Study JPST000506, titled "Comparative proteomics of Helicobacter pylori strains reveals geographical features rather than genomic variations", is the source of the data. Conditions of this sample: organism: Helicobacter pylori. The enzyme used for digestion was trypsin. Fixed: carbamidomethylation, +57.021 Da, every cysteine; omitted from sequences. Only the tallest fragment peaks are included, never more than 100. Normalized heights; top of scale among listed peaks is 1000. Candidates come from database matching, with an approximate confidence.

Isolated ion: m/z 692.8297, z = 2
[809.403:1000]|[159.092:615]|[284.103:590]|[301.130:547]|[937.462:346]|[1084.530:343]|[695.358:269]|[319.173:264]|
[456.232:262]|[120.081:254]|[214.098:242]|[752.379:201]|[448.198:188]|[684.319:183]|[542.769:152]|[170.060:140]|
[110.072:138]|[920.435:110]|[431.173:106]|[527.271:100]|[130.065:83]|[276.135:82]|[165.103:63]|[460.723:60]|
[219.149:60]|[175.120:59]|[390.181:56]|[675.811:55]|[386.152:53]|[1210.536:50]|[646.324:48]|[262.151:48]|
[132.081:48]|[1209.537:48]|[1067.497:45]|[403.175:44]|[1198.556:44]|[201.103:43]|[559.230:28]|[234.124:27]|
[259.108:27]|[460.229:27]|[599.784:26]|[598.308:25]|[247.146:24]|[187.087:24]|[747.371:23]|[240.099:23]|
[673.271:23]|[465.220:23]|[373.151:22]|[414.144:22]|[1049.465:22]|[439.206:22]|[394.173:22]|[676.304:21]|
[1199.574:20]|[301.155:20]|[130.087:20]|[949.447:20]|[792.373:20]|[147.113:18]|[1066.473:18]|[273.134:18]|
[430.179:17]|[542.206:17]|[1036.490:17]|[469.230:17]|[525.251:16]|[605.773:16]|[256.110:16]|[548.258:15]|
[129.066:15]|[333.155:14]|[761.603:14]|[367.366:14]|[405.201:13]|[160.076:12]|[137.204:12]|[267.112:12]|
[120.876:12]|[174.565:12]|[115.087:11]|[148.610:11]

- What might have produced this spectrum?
  1. WNFQGGPAAHGSR (99%)

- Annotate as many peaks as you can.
  175.120 -> y1, 262.151 -> y2, 319.173 -> y3, 456.232 -> y4, 527.271 -> y5, 598.308 -> y6, 695.358 -> y7, 752.379 -> y8, 809.403 -> y9, 405.201 -> y9++, 937.462 -> y10, 469.230 -> y10++, 1084.530 -> y11, 542.769 -> y11++, 599.784 -> y12++, 301.130 -> b2, 448.198 -> b3, 1210.536 -> b12, 605.773 -> b12++, 439.206 -> y4-NH3, 792.373 -> y9-NH3, 920.435 -> y10-NH3, 460.229 -> y10-H2O++, 460.723 -> y10-NH3++, 1067.497 -> y11-NH3, 284.103 -> b2-NH3, 431.173 -> b3-NH3, 559.230 -> b4-NH3, 673.271 -> b6-NH3, 1049.465 -> b10-NH3, 273.134 -> a2, 684.319 -> p-NH3++, 276.135 -> int. FQ, 333.155 -> int. FQG, 110.072 -> imm(H), 120.081 -> imm(F), 159.092 -> imm(W)

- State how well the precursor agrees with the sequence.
  The theoretical value, m/z 692.8289, yields a relative error of +1.2 ppm.

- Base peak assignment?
  Ion y9 is the peak at m/z 809.403: the last 9 residues (GGPAAHGSR), charge 1+.

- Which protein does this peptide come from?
  Large ribosomal subunit protein uL3 (rplC, P56031, Helicobacter pylori), residues 112 to 124.

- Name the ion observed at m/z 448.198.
  That's b3 at m/z 448.198, in other words the first 3 residues (WNF), charge 1+.